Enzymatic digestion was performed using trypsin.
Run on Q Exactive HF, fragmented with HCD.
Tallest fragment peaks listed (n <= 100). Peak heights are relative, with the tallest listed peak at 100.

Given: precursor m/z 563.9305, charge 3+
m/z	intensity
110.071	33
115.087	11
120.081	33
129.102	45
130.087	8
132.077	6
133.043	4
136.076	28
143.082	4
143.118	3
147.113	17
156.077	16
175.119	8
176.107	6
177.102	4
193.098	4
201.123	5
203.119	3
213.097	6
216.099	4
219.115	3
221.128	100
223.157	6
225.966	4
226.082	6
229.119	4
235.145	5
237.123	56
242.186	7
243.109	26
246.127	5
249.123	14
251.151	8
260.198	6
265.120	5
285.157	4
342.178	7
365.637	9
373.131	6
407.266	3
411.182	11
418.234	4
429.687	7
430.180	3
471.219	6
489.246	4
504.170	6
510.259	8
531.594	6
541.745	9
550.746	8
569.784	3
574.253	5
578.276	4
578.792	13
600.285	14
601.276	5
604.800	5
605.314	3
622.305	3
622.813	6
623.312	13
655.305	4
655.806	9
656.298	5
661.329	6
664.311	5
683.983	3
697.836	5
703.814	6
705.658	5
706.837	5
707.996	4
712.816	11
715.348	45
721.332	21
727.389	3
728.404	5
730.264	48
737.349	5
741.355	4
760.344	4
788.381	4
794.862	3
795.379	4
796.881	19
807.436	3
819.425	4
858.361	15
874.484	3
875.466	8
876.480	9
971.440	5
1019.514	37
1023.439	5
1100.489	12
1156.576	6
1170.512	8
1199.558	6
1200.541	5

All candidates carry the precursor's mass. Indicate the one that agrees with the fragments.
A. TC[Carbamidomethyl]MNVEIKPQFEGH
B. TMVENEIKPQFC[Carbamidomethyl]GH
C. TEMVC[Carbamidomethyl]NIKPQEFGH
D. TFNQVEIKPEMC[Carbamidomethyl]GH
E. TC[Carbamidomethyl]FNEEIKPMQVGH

D, TFNQVEIKPEMC[Carbamidomethyl]GH. Matched ions (b and y): 3 for A, 4 for B, 3 for C, 17 for D and 3 for E.

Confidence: high, 99%
Identified fragments: 110.071 imm. H, 120.081 imm. F, 133.043 imm. C(cam), 156.077 y1, 213.097 y2, 221.128 a2, 249.123 b2, 342.178 int. NQV, 365.637 y6++, 373.131 y3, 429.687 y7++, 471.219 int. NQVE, 489.246 int. FNQV, 504.170 y4, 541.745 y9-H2O++, 550.746 y9++, 600.285 y10++, 655.305 y11-H2O++, 655.806 y11-NH3++, 664.311 y11++, 712.816 y12-NH3++, 721.332 y12++, 730.264 y6, 794.862 y13++, 858.361 y7, 971.440 y8, 1100.489 y9, 1199.558 y10